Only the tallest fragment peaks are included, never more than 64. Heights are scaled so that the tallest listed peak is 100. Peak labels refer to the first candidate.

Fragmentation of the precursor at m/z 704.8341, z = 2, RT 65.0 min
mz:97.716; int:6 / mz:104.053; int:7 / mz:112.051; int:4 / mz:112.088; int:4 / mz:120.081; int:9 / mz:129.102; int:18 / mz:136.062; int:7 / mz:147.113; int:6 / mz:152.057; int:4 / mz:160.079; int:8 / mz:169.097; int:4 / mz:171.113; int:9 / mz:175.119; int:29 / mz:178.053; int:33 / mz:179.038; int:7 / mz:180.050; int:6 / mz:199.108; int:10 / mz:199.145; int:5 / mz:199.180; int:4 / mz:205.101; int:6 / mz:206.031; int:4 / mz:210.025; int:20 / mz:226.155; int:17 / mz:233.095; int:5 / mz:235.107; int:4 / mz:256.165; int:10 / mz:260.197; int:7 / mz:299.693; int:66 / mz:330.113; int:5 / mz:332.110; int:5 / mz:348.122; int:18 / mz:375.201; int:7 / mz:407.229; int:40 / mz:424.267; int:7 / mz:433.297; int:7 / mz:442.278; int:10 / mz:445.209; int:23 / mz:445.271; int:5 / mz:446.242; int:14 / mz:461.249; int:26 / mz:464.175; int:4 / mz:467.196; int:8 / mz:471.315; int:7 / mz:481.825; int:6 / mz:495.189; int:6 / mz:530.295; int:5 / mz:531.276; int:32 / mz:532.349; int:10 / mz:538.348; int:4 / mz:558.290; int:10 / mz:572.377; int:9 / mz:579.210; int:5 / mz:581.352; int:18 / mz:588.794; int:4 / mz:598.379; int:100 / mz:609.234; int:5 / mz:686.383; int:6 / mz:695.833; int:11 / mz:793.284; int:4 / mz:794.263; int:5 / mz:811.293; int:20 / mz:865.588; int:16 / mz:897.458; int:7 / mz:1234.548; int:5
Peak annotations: Imm-M (104.053) | Imm-R-NH3 (112.088) | Imm-F (120.081) | y1 (175.119) | a2 (205.101) | b2 (233.095) | b3-H2O (330.113) | b3 (348.122) | internal PAVR (424.267) | internal DFNS (464.175) | a4 (467.196) | b4 (495.189) | y9(2+) (531.276) | y5-NH3 (581.352) | y10(2+) (588.794) | y5 (598.379) | b5 (609.234) | parent-H2O(2+) (695.833) | b7-H2O (793.284) | b7-NH3 (794.263) | b7 (811.293) | y8-NH3 (897.458) | b11 (1234.548)
Sequence: MTDFNSDPAVRR
Chance of being right: 99%
Mods: none; Theoretical neutral mass: 1407.6565 Da; Error: -2.0 ppm; Cleavages seen: 6 of 11; From protein: GTPase Obg (obg, Q99TK9); Species: Staphylococcus aureus

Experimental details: The biological source of the sample is Staphylococcus aureus. Sample conditions: material: cytoplasmic proteins; method: label-free nanoLC-MS/MS. Proteolysis was carried out with trypsin.